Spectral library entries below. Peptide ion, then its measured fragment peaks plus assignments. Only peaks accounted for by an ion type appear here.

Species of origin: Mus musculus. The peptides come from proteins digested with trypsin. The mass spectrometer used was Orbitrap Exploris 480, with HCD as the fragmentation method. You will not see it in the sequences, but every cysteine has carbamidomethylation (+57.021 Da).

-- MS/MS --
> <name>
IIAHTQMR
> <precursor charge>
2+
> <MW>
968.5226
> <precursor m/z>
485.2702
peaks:
[110.071, 7] imm. H
[175.120, 6] y1
[181.109, 3] internal AH-CO
[199.181, 51] a2
[209.104, 6] internal AH
[227.176, 25] b2
[298.213, 4] b3
[306.159, 1] y2
[327.660, 7] y5-H2O++
[336.666, 27] y5++
[363.179, 17] y6-H2O++
[372.185, 58] y6++
[407.277, 4] a4
[419.721, 4] y7-H2O++
[428.727, 32] y7++
[434.219, 6] y3
[435.275, 4] b4
[476.263, 18] parent-H2O++
[535.267, 27] y4
[654.316, 2] y5-H2O
[664.375, 1] b6
[672.326, 28] y5
[725.349, 3] y6-H2O
[726.343, 3] y6-NH3
[743.363, 100] y6
[795.418, 1] b7
[856.446, 8] y7
Estimated probability: 0.99

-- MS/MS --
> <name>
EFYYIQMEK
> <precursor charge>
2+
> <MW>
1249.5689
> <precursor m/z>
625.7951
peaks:
[130.086, 2] y1-NH3
[136.076, 100] imm. Y
[147.113, 8] y1
[242.150, 2] internal IQ
[249.124, 45] a2
[249.158, 4] internal YI-CO
[258.145, 3] y2-H2O
[259.108, 8] b2-H2O
[276.155, 5] y2
[277.119, 20] b2
[277.155, 2] internal YI
[299.139, 11] internal YY-CO
[327.134, 6] internal YY
[373.192, 2] internal IQM
[389.150, 2] internal QME
[405.214, 4] internal YIQ
[406.206, 3] y6++
[407.196, 14] y3
[422.171, 17] b3-H2O
[440.178, 4] b3
[487.738, 7] y7++
[502.235, 1] internal IQME
[517.245, 8] y4-H2O
[518.229, 11] y4-NH3
[535.255, 32] y4
[568.280, 1] internal YYIQ
[585.235, 9] b4-H2O
[603.247, 1] b4
[648.339, 54] y5
[698.320, 2] b5-H2O
[794.379, 2] y6-NH3
[811.403, 62] y6
[974.466, 53] y7
[1121.530, 2] y8
Estimated probability: 0.99

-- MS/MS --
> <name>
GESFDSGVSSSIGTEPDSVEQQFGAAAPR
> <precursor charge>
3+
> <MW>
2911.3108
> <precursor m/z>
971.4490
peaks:
[213.087, 9] internal PD
[272.172, 100] y2
[282.108, 8] internal PDS-H2O
[300.119, 11] internal PDS
[343.209, 66] y3
[414.246, 32] y4
[485.285, 16] y5
[528.230, 10] internal PDSVE
[536.196, 9] b5
[542.305, 72] y6
[656.287, 10] internal PDSVEQ
[689.373, 67] y7
[727.856, 7] y14-H2O++
[728.351, 14] y14-NH3++
[736.860, 91] y14++
[751.330, 6] a8
[761.310, 19] b8-H2O
[779.320, 33] b8
[801.388, 12] y15++
[817.432, 40] y8
[848.343, 7] b9-H2O
[866.354, 11] b9
[871.410, 6] y17-H2O++
[880.417, 24] y17++
[935.373, 8] b10-H2O
[936.959, 8] y18++
[945.490, 40] y9
[953.383, 8] b10
[1040.420, 8] b11
[1057.503, 8] y10-NH3
[1067.516, 7] y21++
[1074.533, 62] y10
[1135.491, 20] b12-H2O
[1153.500, 16] b12
[1173.601, 10] y11
[1260.628, 11] y12
[1293.560, 11] b14-H2O
[1311.574, 10] b14
[1422.605, 23] b15-H2O
[1440.614, 30] b15
[1472.714, 50] y14
[1838.801, 8] b19
[1967.826, 7] b20
Estimated probability: 0.99